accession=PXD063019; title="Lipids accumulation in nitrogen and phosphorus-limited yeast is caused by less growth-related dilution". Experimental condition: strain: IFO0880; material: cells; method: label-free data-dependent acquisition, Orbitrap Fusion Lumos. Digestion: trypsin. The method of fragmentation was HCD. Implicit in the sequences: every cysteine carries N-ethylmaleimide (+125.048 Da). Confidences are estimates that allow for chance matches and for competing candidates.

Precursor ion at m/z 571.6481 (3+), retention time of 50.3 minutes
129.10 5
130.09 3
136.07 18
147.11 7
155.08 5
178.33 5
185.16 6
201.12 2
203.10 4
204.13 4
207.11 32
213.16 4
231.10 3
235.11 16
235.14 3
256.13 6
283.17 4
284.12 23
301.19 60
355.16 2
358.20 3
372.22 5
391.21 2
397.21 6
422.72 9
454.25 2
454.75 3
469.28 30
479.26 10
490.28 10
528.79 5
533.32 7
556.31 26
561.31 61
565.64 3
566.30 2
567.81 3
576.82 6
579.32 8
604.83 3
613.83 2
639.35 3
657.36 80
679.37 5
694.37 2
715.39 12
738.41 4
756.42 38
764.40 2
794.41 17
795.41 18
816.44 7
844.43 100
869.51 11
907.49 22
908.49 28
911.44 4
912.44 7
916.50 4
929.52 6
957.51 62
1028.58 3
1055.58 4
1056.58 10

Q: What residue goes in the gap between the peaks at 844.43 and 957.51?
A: The difference is 113.08, which corresponds to leucine or isoleucine (L/I), residue mass 113.08.

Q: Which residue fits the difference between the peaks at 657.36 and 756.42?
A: Gap: 99.06 | Match: valine (V) | Residue mass: 99.07

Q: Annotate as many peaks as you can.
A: 147.11 is y1; 204.13 is y2; 301.19 is y3; 372.22 is y4; 469.28 is y5; 235.14 is y5++; 556.31 is y6; 657.36 is y7; 756.42 is y8; 869.51 is y9; 1055.58 is y11; 576.82 is y12++; 391.21 is b3; 490.28 is b4; 561.31 is b5; 715.39 is b7; 358.20 is b7++; 844.43 is b8; 422.72 is b8++; 957.51 is b9; 479.26 is b9++; 1056.58 is b10; 528.79 is b10++; 579.32 is b11++; 129.10 is y1-H2O; 130.09 is y1-NH3; 283.17 is y3-H2O; 639.35 is y7-H2O; 738.41 is y8-H2O; 567.81 is y12-H2O++; 613.83 is b12-H2O++; 533.32 is a5; 816.44 is a8; 929.52 is a9; 565.64 is p-H2O+++; 155.08 is int PG; 185.16 is int LV-CO; 201.12 is int VT; 207.11 is int SF-CO; 213.16 is int LV; 235.11 is int SF; 256.13 is int SPA; 284.12 is int PGE; 355.16 is int APGE; 397.21 is int PGEL

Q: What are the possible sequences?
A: RSFVAPGELVTSPAPGK (confidence 0.99)

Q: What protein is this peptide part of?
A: RHTO0S03e00496g1_1 (RHTO0S_03e00496g, A0A061AL49, Rhodotorula toruloides), residues 24 to 40; it is shared, with other genes numbering 3.

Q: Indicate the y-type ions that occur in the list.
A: y1, y2, y3, y4, y5, y6, y7, y8, y9, y11 and y12.